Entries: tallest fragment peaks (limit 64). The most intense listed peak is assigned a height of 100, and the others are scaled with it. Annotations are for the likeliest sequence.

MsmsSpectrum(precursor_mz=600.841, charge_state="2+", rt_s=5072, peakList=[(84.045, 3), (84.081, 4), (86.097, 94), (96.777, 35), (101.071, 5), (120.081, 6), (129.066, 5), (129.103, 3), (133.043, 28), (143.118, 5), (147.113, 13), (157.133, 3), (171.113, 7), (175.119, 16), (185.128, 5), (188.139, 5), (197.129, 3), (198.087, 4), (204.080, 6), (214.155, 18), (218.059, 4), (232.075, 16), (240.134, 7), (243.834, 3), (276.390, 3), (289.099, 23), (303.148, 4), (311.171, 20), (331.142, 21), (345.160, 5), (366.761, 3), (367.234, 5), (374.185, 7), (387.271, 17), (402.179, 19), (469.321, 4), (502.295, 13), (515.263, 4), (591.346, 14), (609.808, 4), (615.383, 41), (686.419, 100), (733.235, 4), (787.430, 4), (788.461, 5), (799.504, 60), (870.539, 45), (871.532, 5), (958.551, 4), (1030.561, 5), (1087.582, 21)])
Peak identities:
* 86.097 = immonium L/I
* 133.043 = immonium C(cam)
* 143.118 = a2
* 157.133 = internal AI-CO
* 171.113 = b2
* 175.119 = y1
* 185.128 = internal AI
* 204.080 = internal C[+57.0215]A-CO
* 218.059 = internal GC[+57.0215]
* 232.075 = internal C[+57.0215]A
* 303.148 = a3
* 331.142 = b3
* 345.160 = internal C[+57.0215]AI
* 374.185 = a4
* 387.271 = y3
* 402.179 = b4
* 502.295 = y4
* 515.263 = b5
* 615.383 = y5
* 686.419 = y6
* 799.504 = y7
* 870.539 = y8
* 1030.561 = y9
* 1087.582 = y10
Peptide candidates:
* IGC[+57.0215]AIAIDVLR (very strong, 99%)
Modified residues: carbamidomethylation on C3
Formula: C52H93N15O15S
Source protein: Putative aminopeptidase YsdC (ysdC, P94521)
Location: 185-195
Order taken from the database: V9-L10

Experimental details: Species in the dataset: Escherichia coli and Bacillus subtilis subsp. subtilis 6051-HGW. Conditions of this sample: strain: ATCC 6051; material: cells; medium: Bacillus minimal medium with glucose; treatment: glucose-2-13C labeling; dose: 0% 13C2 glucose (natural abundance). Proteolysis: trypsin. Instrument: Q Exactive Plus (fragmentation by HCD).